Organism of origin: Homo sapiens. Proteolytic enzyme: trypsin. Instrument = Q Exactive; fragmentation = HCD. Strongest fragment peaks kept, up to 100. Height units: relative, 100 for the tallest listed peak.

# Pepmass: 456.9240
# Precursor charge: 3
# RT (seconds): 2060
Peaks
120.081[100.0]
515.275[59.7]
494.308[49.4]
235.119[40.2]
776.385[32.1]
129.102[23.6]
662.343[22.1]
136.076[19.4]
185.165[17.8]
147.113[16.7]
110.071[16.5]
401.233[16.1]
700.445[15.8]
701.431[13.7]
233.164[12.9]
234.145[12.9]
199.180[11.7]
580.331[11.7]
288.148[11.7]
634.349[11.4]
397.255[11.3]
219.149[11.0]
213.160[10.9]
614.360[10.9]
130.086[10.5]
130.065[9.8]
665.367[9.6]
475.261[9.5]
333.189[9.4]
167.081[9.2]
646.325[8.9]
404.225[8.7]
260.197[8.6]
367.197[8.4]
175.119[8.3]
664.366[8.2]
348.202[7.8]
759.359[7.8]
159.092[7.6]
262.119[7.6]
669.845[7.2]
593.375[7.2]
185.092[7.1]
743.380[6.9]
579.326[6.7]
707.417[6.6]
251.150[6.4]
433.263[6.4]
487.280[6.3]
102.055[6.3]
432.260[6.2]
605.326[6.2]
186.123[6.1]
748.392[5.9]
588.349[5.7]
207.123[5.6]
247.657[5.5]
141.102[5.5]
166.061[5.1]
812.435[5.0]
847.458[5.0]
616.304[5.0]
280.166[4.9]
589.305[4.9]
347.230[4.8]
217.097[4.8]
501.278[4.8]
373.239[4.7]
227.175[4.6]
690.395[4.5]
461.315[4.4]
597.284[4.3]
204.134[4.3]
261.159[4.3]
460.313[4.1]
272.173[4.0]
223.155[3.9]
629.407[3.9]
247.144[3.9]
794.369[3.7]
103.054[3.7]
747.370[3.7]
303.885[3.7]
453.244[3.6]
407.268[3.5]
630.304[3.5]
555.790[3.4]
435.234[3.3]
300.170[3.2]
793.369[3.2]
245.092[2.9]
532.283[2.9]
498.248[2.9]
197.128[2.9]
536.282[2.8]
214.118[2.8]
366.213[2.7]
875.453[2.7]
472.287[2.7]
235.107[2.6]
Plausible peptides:
1. RMLNFNVPHIK (firm, 99%)
Mods: none | Calculated monoisotopic mass: 1367.7496 Da | Explained intensity: 55% | Bonds covered: 9 of 10 | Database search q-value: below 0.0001 | Protein: Sec1 family domain-containing protein 1 (SCFD1, Q8WVM8) | Location: 25-35 | Protein's organism: Homo sapiens
Ions assigned: 110.071 -> imm H; 120.081 -> imm F; 129.102 -> y1-H2O; 130.086 -> y1-NH3; 147.113 -> y1; 186.123 -> internal NV-CO; 197.128 -> internal VP; 207.123 -> internal PH-CO; 214.118 -> internal NV; 223.155 -> internal HI-CO; 235.119 -> internal PH; 247.657 -> y4^2; 251.150 -> internal HI; 260.197 -> y2; 262.119 -> internal NF; 288.148 -> b2; 348.202 -> internal PHI; 373.239 -> a3; 397.255 -> y3; 401.233 -> b3; 487.280 -> a4; 494.308 -> y4; 498.248 -> b4-NH3; 515.275 -> b4; 593.375 -> y5; 634.349 -> a5; 662.343 -> b5; 690.395 -> y6-NH3; 707.417 -> y6; 748.392 -> a6; 759.359 -> b6-NH3; 776.385 -> b6; 847.458 -> a7; 875.453 -> b7